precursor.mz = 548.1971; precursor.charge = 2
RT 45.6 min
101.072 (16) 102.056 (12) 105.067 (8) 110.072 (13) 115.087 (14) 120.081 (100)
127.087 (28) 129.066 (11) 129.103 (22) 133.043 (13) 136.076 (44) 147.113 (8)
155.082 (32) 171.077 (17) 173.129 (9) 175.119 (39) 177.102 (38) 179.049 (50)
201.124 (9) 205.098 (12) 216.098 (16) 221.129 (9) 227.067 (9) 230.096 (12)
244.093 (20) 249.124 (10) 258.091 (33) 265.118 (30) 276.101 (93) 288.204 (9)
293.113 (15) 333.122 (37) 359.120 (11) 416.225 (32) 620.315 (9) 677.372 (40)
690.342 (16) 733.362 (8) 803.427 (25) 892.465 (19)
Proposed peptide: NEDPC(+57.02)FGPC(+57.02) [0.99]
Modified residues: carbamidomethylation on C5 and carbamidomethylation on C9 | Formula: C44H62N12O17S2 | Precursor error: -0.1 ppm | Protein: Laminin subunit alpha-2 (LAMA2, P24043) | Location: 478-486 | Protein's organism: Homo sapiens | Precursor neutral mass: 1094.380 Da | Termini: one end was not made by the enzyme
Identified fragments:
101.072 (16) [?] 102.056 (12) [immonium E] 105.067 (8) [?] 110.072 (13) [?] 115.087 (14) [?] 120.081 (100) [immonium F]
127.087 (28) [?] 129.066 (11) [?] 129.103 (22) [?] 133.043 (13) [immonium C(cam)] 136.076 (44) [?] 147.113 (8) [?]
155.082 (32) [?] 171.077 (17) [?] 173.129 (9) [?] 175.119 (39) [?] 177.102 (38) [?] 179.049 (50) [y1]
201.124 (9) [?] 205.098 (12) [?] 216.098 (16) [a2] 221.129 (9) [?] 227.067 (9) [b2-NH3] 230.096 (12) [?]
244.093 (20) [b2] 249.124 (10) [?] 258.091 (33) [y2-H2O] 265.118 (30) [?] 276.101 (93) [y2] 288.204 (9) [?]
293.113 (15) [?] 333.122 (37) [y3] 359.120 (11) [b3] 416.225 (32) [?] 620.315 (9) [?] 677.372 (40) [?]
690.342 (16) [?] 733.362 (8) [?] 803.427 (25) [?] 892.465 (19) [?]

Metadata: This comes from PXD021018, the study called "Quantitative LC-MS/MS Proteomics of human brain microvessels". The sample derives from Homo sapiens. Sample details: material: brain microvessels; extract: tryptic peptides (FASP). The enzyme used for digestion was trypsin. The peptide ions were fragmented by HCD; the mass spectrometer was Q Exactive HF.